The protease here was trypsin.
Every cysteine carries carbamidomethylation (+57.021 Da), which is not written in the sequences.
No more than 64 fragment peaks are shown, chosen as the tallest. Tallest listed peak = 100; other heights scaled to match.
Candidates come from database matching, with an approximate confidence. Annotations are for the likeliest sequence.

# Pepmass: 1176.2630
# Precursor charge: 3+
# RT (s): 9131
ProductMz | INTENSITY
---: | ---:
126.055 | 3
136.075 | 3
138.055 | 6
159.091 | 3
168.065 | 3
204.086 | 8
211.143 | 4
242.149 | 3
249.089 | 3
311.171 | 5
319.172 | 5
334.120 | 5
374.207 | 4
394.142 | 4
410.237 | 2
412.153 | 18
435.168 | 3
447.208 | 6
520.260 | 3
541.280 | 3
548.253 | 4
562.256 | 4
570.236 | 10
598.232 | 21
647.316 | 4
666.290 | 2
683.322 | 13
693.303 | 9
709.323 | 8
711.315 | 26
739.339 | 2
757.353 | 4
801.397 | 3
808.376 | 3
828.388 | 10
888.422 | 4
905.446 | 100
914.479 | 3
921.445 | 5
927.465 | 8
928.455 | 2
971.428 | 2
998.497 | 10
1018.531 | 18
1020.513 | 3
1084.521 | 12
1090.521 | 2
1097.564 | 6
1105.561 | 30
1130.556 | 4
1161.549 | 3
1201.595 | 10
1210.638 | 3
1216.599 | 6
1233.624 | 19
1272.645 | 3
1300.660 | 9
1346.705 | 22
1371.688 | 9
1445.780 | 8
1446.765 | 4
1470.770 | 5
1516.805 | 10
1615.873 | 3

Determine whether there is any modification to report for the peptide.
Yes (oxidation on M3).

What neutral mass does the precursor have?
Take the m/z, subtract 1.00728, multiply what remains by 3, and you get 3525.767 Da.

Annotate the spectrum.
319.172 → y3
562.256 → y5
709.323 → y6
905.446 → y8
1018.531 → y9
1105.561 → y10
1233.624 → y11
1346.705 → y12
1445.780 → y13
1516.805 → y14
1615.873 → y15
412.153 → b3
598.232 → b4
711.315 → b5
808.376 → b6
921.445 → b7
1084.521 → b8
888.422 → y8-NH3
1216.599 → y11-NH3
394.142 → b3-H2O
647.316 → b5-CH4SO
693.303 → b5-H2O
1020.513 → b8-CH4SO
570.236 → a4
683.322 → a5
211.143 → int. IP
242.149 → int. IQ
249.089 → int. TM(+15.99)
334.120 → int. M(+15.99)W
374.207 → int. PLY
435.168 → int. TM(+15.99)W
447.208 → int. M(+15.99)WI
541.280 → int. PLGCL
548.253 → int. TM(+15.99)WI
136.075 → imm(Y)
159.091 → imm(W)

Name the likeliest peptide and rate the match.
YTM(+15.99)WIPLYPLGCLSEAVAVIQSIPVFNESGR
Confidence in the match: very strong, 99%

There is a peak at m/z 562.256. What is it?
m/z 562.256 represents y5, namely the last 5 residues (NESGR), charge 1+.